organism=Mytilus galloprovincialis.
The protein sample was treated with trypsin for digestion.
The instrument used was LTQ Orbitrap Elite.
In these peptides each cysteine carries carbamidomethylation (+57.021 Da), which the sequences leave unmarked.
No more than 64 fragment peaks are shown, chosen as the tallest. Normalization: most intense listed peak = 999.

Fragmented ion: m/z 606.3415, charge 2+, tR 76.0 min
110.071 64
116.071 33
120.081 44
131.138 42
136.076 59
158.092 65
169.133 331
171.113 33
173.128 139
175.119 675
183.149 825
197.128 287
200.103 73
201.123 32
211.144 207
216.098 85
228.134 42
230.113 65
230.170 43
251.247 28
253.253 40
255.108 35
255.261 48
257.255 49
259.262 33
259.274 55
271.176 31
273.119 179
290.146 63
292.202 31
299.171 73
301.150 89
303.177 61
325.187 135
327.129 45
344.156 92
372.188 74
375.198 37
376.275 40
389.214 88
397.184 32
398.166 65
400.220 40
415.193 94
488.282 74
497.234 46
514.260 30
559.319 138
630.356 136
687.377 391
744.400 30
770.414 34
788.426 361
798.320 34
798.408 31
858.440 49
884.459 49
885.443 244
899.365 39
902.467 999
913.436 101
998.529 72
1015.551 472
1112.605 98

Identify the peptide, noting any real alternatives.
VPINTGAAVVDR
Match confidence: firm

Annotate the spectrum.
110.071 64 ?
116.071 33 ?
120.081 44 ?
131.138 42 ?
136.076 59 ?
158.092 65 y1-NH3
169.133 331 a2
171.113 33 internal AV
173.128 139 ?
175.119 675 y1
183.149 825 internal PI-CO
197.128 287 b2
200.103 73 internal GAA
201.123 32 ?
211.144 207 internal PI
216.098 85 internal NT
228.134 42 internal IN
230.113 65 internal TGA
230.170 43 ?
251.247 28 ?
253.253 40 ?
255.108 35 ?
255.261 48 ?
257.255 49 ?
259.262 33 ?
259.274 55 ?
271.176 31 ?
273.119 179 y2-NH3
290.146 63 y2
292.202 31 b3-H2O
299.171 73 internal GAAV
301.150 89 internal TGAA
303.177 61 ?
325.187 135 internal PIN
327.129 45 ?
344.156 92 internal NTGA
372.188 74 y3-NH3
375.198 37 ?
376.275 40 ?
389.214 88 y3
397.184 32 ?
398.166 65 ?
400.220 40 ?
415.193 94 ?
488.282 74 y4
497.234 46 ?
514.260 30 ?
559.319 138 y5
630.356 136 y6
687.377 391 y7
744.400 30 ?
770.414 34 y8-H2O
788.426 361 y8
798.320 34 ?
798.408 31 ?
858.440 49 ?
884.459 49 y9-H2O
885.443 244 y9-NH3
899.365 39 ?
902.467 999 y9
913.436 101 ?
998.529 72 y10-NH3
1015.551 472 y10
1112.605 98 y11

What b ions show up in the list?
b2.

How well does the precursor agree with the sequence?
Error in ppm: +1.2 (calculated m/z 606.3408).

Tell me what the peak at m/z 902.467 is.
The peak at m/z 902.467 is the ion y9, which here means the last 9 residues (NTGAAVVDR), charge 1+.

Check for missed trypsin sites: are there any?
The peptide contains none.